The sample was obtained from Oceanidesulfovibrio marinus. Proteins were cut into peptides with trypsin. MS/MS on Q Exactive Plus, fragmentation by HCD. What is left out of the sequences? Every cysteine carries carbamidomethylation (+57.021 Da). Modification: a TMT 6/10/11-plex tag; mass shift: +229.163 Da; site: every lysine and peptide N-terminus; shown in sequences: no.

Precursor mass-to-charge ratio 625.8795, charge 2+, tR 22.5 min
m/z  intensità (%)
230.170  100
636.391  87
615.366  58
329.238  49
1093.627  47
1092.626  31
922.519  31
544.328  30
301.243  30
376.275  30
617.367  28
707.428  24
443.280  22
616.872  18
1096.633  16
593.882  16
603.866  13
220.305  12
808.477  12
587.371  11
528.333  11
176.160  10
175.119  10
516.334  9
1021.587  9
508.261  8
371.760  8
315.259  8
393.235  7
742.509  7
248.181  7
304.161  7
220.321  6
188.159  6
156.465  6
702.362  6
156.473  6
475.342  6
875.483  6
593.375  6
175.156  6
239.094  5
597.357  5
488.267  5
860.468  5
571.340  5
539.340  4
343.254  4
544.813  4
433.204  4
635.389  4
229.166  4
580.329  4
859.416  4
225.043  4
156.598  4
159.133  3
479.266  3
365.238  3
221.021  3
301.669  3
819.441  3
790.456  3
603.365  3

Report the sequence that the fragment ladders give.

The precursor at m/z 625.8795 with charge 2+ has a neutral mass of 1249.744 Da.

y series | from C-terminus | start H2O + H+ (19.018):
y1 376.275: +357.257 = K(+229.16)
y2 539.340: +163.065 = Y
y3 636.391: +97.051 = P
y4 707.428: +71.037 = A
y5 808.477: +101.049 = T
y6 922.519: +114.042 = N
Difference between MH+ and the last y ion: 328.23 = V with the terminal +229.16

The b-ion series, read from the N-terminus, with a start of 1.007 (one proton):
b1 329.238: +328.231 = V with the terminal +229.16
b2 443.280: +114.042 = N
b3 544.328: +101.048 = T
b4 615.366: +71.038 = A
b6 875.483: +260.117 = a gap that fits L/I + M(+15.99), or P + Y (order open)
Difference between MH+ less water and the last b ion: 357.26 = K(+229.16)

The peptide in the match is VNTAPYK, at 1249.744 Da by calculation.

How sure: 99%
Explained peaks: 230.170 = intact tag; 301.243 = a1; 329.238 = b1; 376.275 = y1; 443.280 = b2; 516.334 = a3; 539.340 = y2; 544.328 = b3; 587.371 = a4; 597.357 = b4-H2O; 615.366 = b4; 616.872 = prec-H2O++; 617.367 = prec-NH3++; 636.391 = y3; 707.428 = y4; 808.477 = y5; 875.483 = b6; 922.519 = y6